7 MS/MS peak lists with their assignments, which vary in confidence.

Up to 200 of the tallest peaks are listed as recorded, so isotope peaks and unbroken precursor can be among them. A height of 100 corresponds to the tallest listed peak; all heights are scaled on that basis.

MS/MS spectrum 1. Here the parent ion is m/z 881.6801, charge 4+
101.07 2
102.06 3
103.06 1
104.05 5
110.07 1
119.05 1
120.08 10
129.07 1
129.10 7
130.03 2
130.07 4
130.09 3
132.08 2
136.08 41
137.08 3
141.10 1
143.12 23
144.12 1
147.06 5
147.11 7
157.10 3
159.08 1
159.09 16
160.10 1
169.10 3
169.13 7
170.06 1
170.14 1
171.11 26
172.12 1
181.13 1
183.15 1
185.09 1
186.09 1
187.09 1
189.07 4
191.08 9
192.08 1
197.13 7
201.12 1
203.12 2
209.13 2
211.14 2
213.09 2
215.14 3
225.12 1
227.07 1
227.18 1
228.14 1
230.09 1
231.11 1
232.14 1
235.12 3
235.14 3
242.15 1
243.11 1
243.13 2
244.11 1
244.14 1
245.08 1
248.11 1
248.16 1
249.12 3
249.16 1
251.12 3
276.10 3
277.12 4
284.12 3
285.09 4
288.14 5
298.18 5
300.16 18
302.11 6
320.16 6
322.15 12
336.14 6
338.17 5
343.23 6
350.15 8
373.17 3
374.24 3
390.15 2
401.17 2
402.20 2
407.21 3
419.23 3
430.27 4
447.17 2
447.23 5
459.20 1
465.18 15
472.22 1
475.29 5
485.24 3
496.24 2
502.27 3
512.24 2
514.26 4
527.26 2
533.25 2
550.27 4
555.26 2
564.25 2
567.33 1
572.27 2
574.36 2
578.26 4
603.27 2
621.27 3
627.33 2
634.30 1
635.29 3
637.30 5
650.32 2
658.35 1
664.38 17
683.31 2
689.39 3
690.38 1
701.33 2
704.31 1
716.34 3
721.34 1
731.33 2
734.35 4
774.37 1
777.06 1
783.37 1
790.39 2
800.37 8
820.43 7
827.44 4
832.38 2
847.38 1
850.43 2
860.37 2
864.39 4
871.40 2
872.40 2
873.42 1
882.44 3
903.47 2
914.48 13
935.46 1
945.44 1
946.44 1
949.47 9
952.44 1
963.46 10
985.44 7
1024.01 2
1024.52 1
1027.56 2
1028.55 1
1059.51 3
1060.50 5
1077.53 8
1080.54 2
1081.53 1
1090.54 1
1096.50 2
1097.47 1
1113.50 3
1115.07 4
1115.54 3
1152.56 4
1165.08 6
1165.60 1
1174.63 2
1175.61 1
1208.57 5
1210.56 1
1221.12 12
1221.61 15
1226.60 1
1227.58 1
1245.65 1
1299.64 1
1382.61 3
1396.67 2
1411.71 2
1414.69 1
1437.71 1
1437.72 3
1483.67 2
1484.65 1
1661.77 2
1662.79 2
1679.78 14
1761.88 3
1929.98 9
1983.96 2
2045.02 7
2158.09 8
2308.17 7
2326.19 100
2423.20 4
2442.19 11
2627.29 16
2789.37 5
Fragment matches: y1 (147.11); y3 (343.23); y4 (430.27); y5 (567.33); y6 (664.38); y7 (827.44); y8 (914.48); y9 (1027.56); y10 (1174.63); y11 (1245.65); y17 (1929.98); y18 (2045.02); y19 (2158.09); y20++ (1115.07); y21 (2326.19); y22++ (1221.12); y23 (2627.29); b2 (171.11); b3 (300.16); b4 (447.23); b5 (578.26); b6 (635.29); b7 (734.35); y1-H2O (129.10); y1-NH3 (130.09); y15-NH3++ (850.43); y21-H2O (2308.17); y22-H2O (2423.20); b7-H2O (716.34); a2 (143.12); a4 (419.23); a5 (550.27); int PA-CO (141.10); int GV (157.10); int PA (169.10); int PV-CO (169.13); int SP (185.09); int MG (189.07); int PV (197.13); int IS (201.12); int DP (213.09); int LE-CO (215.14); int LE-H2O (225.12); int PH (235.12); int LE (243.13); int EF-CO (249.12); int EF (277.12); int DPA (284.12); int MGV (288.14); int WD (302.11); int GVY (320.16); int PHS (322.15); int FMG (336.14); int YW (350.15); int YWD (465.18); int VYWD (564.25); imm. E (102.06); imm. M (104.05); imm. H (110.07); imm. F (120.08); imm. Y (136.08); imm. W (159.09); imm. Y M+1 (137.08); a2 M+1 (144.12); imm. W M+1 (160.10); int PV-CO M+1 (170.14); b2 M+1 (172.12); int LE M+1 (244.14); y22++ M+1 (1221.61)
Proposed peptide: GLEFMGVYWDPALN(deam)NVRGEEAFISYPHSPVK (70%); GLEFMGVYWDPALNN(deam)VRGEEAFISYPHSPVK (20%)
Too few site-determining ions to place the modification firmly.
Protein match: Acetate kinase (ackA, P37877)

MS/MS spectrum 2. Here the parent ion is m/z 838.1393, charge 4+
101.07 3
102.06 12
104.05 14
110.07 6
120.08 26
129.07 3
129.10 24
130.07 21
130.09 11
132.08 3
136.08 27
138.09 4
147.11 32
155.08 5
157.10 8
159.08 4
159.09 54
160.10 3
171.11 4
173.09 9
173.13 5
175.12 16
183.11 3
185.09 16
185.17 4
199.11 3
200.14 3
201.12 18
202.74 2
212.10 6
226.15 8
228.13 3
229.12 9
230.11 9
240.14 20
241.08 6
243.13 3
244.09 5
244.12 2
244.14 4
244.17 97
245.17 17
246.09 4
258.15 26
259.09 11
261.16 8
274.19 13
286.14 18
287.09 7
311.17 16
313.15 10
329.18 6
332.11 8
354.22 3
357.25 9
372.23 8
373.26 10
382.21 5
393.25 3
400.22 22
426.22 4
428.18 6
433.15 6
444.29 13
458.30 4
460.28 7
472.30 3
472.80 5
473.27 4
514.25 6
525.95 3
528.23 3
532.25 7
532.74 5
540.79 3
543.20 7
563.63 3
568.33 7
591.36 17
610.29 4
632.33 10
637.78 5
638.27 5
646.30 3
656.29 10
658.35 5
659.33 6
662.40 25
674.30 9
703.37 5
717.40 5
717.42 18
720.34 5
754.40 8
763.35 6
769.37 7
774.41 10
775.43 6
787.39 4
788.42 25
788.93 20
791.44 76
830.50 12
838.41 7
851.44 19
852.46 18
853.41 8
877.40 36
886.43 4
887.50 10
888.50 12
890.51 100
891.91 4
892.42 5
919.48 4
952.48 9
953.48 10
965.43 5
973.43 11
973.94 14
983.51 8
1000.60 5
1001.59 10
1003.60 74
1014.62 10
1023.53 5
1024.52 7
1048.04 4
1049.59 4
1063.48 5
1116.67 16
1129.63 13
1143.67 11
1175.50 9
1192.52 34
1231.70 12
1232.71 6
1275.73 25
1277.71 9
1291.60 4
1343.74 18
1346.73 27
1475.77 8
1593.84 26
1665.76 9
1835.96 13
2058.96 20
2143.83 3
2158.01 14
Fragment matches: y1 (147.11); y4 (460.28); y13++ (720.34); y16++ (891.91); y17++ (973.43); y18 (2058.96); y19 (2158.01); b6 (763.35); b7 (877.40); b8 (1063.48); b8++ (532.25); b9 (1192.52); b10 (1291.60); b10++ (646.30); y1-H2O (129.10); y1-NH3 (130.09); y2-H2O (258.15); y2-NH3++ (130.07); y15-H2O (1665.76); b9-NH3 (1175.50); b10-NH3++ (637.78); a1 (101.07); imm. E (102.06); imm. M (104.05); imm. F (120.08); imm. Y (136.08); imm. W (159.09); imm. W M+1 (160.10); y17++ M+1 (973.94)
Proposed peptide: QRFEAMNWEVLYVEDGNNIEELTAAIEK plus a calcium ion in place of two protons (+37.947 Da), site not determined (40%)

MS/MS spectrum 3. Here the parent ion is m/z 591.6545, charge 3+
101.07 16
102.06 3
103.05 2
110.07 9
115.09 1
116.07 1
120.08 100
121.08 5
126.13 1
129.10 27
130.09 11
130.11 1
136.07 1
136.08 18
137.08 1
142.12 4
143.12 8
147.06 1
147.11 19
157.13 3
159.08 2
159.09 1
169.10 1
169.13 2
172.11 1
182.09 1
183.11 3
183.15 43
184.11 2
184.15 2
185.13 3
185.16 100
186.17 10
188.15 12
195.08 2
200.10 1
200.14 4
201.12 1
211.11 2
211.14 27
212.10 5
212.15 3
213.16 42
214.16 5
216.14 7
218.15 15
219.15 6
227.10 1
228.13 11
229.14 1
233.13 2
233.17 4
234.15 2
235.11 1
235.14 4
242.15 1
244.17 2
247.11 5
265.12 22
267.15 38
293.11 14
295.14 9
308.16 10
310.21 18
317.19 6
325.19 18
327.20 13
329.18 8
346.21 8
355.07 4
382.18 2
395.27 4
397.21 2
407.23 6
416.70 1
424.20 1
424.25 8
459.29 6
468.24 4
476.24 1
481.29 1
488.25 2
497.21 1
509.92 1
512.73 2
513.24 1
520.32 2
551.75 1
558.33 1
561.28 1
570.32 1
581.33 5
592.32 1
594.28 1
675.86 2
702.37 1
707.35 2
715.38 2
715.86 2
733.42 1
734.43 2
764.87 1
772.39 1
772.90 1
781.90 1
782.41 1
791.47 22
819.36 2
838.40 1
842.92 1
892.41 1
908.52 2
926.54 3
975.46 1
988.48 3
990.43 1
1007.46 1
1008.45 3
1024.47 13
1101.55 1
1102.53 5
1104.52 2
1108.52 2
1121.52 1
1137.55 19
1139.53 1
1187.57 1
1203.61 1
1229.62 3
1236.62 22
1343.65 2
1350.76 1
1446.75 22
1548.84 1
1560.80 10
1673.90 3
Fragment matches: y1 (147.11); y2 (218.15); y3 (346.21); y4 (459.29); y6 (702.37); y9 (1024.47); y9++ (512.73); y10 (1137.55); y11 (1236.62); y13 (1446.75); y14 (1560.80); y15 (1673.90); b2 (213.16); b3 (327.20); b4 (424.25); y1-H2O (129.10); y1-NH3 (130.09); y2-H2O (200.14); y2-NH3 (201.12); y3-NH3 (329.18); y5-H2O (570.32); y13-NH3++ (715.38); y14-NH3++ (772.39); b4-NH3 (407.23); b5-NH3 (520.32); a2 (185.16); int PIV (310.21); int LNP (325.19); imm. Q (101.07); imm. E (102.06); y1-H2O M+1 (130.11); a2 M+1 (186.17); b2 M+1 (214.16)
Proposed peptide: VLNPIVIGNENEIQAK plus a sodium ion in place of a proton (+21.982 Da), site not determined (90%)
Protein match: Phosphate acetyltransferase (pta, P39646)

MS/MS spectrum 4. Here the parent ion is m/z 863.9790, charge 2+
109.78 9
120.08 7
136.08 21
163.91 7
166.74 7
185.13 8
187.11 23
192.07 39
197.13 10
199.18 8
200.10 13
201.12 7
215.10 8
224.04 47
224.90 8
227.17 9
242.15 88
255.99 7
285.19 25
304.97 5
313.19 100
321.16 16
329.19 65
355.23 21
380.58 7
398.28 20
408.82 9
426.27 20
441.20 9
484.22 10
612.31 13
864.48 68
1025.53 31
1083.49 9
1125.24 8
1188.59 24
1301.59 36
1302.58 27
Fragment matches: y3 (329.19); y6 (612.31); y11 (1025.53); y12 (1188.59); b2 (242.15); b3 (313.19); b4 (426.27); a3 (285.19); a4 (398.28); int AI (185.13); int VP (197.13); int IL-CO (199.18); int QA (200.10); int SI (201.12); int IL (227.17); imm. Y (136.08)
Proposed peptide: LQAILYGGSIVPAN(deam)GPR (90%)
Calculated mass: 1725.9414 Da | Precursor mass error: +1.2 ppm | Matched intensity: 54% | Bonds covered: 7 of 16 | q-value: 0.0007 | Protein match: scyllo-inositol 2-dehydrogenase (NADP(+)) IolW (iolW, O32223)

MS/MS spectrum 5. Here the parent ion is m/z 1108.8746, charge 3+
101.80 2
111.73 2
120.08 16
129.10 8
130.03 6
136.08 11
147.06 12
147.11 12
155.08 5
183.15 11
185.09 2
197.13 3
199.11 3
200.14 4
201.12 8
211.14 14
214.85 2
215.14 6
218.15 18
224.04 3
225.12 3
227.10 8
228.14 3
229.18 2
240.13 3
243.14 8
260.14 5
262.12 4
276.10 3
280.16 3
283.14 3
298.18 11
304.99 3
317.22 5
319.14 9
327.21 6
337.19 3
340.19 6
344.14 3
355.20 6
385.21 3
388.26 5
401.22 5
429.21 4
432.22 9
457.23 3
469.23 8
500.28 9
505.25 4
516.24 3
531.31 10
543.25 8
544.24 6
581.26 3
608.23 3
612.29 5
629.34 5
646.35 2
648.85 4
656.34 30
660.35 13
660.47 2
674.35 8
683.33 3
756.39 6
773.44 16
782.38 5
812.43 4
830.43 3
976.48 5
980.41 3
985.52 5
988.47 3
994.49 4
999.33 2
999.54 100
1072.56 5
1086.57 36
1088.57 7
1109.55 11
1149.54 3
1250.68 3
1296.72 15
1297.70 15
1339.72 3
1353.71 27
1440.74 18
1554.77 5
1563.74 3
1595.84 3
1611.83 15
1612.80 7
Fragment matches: y1 (147.11); y2 (218.15); y3 (317.22); y4 (388.26); y5 (531.31); y6 (660.35); y7 (773.44); y9 (999.54); y9++ (500.28); y10 (1086.57); y12 (1296.72); y12++ (648.85); y13 (1353.71); y14 (1440.74); y15 (1554.77); y16 (1611.83); b2 (243.14); b6 (674.35); b8 (830.43); y1-H2O (129.10); y2-H2O (200.14); y2-NH3 (201.12); b2-H2O (225.12); b4-H2O (429.21); b5-H2O (543.25); b5-NH3 (544.24); b6-H2O (656.34); b7-NH3 (756.39); b8-H2O (812.43); b9-NH3 (976.48); a2 (215.14); a6 (646.35); int GP (155.08); int PL-CO (183.15); int SP (185.09); int PE-CO (199.11); int PL (211.14); int PE (227.10); int NL (228.14); int FN (262.12); int C[+71.0371]T (276.10); int PLS-H2O (280.16); int PLS (298.18); int GFN (319.14); int PEI (340.19); int SGPL (355.20); int E[+14.0157]AVA (385.21); int LGFN (432.22); int IEE[+14.0157]A (457.23); int PEIE (469.23); int PEIEE[+14.0157] (612.29); imm. F (120.08); imm. Y (136.08)
Proposed peptide: ELGFNLVGYGC[+71.0371]TTC[+71.0371]IGNSGPLSPEIEE[+14.0157]AVAK (35%)

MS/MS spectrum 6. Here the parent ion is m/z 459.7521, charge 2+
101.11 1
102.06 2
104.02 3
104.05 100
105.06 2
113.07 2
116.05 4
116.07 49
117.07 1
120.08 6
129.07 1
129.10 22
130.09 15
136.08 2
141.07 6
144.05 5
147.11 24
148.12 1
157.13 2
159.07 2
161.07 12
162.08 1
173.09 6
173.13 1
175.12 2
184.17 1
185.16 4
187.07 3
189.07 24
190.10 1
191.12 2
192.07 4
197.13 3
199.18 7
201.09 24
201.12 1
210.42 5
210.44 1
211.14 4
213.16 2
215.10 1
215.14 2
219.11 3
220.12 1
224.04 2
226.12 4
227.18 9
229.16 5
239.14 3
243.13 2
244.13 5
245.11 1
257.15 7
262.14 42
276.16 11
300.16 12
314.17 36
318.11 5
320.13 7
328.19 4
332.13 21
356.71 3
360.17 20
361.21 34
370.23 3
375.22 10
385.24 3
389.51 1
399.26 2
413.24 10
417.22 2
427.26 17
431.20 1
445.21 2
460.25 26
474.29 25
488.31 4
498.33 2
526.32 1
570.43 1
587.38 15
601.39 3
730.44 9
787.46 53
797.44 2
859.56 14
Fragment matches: y1 (147.11); y2 (262.14); y3 (361.21); y4 (474.29); y5 (587.38); y6 (730.44); y7 (787.46); b2 (189.07); b3 (332.13); b4 (445.21); y1-H2O (129.10); y1-NH3 (130.09); y2-H2O (244.13); y2-NH3 (245.11); y6-H2O++ (356.71); a2 (161.07); a4 (417.22); int GE(me)-CO (173.09); int IV-CO (185.16); int II-CO (199.18); int GE(me) (201.09); int IV (213.16); int VD (215.10); int II (227.18); int E(me)I-CO (229.16); int E(me)I-H2O (239.14); int E(me)I (257.15); int GE(me)I (314.17); int IVD (328.19); int E(me)II (370.23); int GE(me)II (427.26); imm. K (101.11); imm. M (104.05); imm. M M+1 (105.06); y1 M+1 (148.12); a2 M+1 (162.08)
Proposed peptide: MGE(me)IIVDK (90%)
Calculated mass: 917.4892 Da | Precursor mass error: +0.5 ppm | Matched intensity: 68% | Bonds covered: 7 of 7 | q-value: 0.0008 | Protein match: NADH dehydrogenase (ahpF, P42974)

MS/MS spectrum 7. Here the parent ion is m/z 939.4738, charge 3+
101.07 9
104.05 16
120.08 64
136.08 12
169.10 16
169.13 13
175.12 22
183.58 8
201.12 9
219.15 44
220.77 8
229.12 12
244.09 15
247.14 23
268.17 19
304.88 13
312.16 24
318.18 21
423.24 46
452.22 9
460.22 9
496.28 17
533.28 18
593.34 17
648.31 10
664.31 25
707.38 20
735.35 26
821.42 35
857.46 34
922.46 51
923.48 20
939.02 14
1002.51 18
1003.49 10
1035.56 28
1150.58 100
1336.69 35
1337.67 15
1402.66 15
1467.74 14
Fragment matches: y1 (175.12); y3 (423.24); y5 (593.34); y6 (707.38); y7 (821.42); y8 (922.46); y9 (1035.56); y10 (1150.58); y12 (1336.69); b2 (247.14); b3 (318.18); b5 (533.28); b6 (664.31); b7 (735.35); b10 (1002.51); a2 (219.15); int AP (169.10); int LD-CO (201.12); int LD (229.12); int PAV (268.17); int PAVLD (496.28); imm. Q (101.07); imm. M (104.05); imm. F (120.08)
Proposed peptide: FVASQMAPAVLDTM(ox)SVDLTNNGLTFR with an M+2 precursor (90%)
Calculated mass: 2813.3728 Da | Matched intensity: 74% | Bonds covered: 15 of 25 | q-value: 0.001 | Protein match: DNA topoisomerase 1 (topA, P39814)

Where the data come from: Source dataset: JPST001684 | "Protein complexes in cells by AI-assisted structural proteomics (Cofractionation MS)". The sample was sourced from Bacillus subtilis subsp. subtilis str. 168. The peptides result from digestion with trypsin. Measurements were performed with Q Exactive as the instrument.